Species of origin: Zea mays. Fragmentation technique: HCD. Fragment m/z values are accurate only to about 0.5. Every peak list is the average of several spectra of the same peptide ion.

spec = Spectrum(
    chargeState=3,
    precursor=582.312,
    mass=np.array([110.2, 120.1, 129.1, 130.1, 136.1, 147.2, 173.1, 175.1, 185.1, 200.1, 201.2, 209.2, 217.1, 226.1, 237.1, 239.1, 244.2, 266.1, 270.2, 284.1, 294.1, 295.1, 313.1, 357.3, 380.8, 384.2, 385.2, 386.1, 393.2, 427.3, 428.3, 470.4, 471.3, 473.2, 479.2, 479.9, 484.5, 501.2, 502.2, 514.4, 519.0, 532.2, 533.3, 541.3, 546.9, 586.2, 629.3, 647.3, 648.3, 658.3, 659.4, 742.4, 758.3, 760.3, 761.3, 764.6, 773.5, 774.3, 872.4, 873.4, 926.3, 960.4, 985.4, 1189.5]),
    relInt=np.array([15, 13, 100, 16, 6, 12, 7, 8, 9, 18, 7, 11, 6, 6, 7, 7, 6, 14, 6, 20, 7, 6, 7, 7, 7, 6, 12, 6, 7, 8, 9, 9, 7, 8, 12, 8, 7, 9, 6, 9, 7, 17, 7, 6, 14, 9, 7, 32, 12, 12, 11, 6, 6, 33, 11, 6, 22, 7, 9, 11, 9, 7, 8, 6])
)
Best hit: AKLDKNDSLLDFTHK
Estimated confidence: 99%
Competing matches: -
Modified residues: none; Elemental formula: C77H125N21O25; Backbone bonds with an ion: 12 of 14; Order not fixed by the main ion series: A1-K2, N6-D7
Peak identities:
| m/z | ion |
|---|---|
| 129.1 | y1-H2O |
| 760.3 | y6 |
| 647.3 | y5 |
| 773.5 | y13²⁺ |
| 284.1 | y2 |
| 200.1 | b2 |
| 532.2 | y4 |
| 266.1 | y2-H2O |
| 120.1 | imm(F) |
| 648.3 | y5 iso1 |
| 147.2 | y1 |
| 385.2 | y3 |
| 761.3 | y6 iso1 |
| 873.4 | y7 |
| 428.3 | b4 |
| 872.4 | b8 |
| 985.4 | b9 |
| 960.4 | y8 |
| 629.3 | y5-H2O |
| 393.2 | b7²⁺ |
| 533.3 | y4 iso1 |
| 380.8 | y6²⁺ |
| 313.1 | b3 |
| 1189.5 | y10 |
| 742.4 | y6-H2O |
| 384.2 | b7-H2O²⁺ |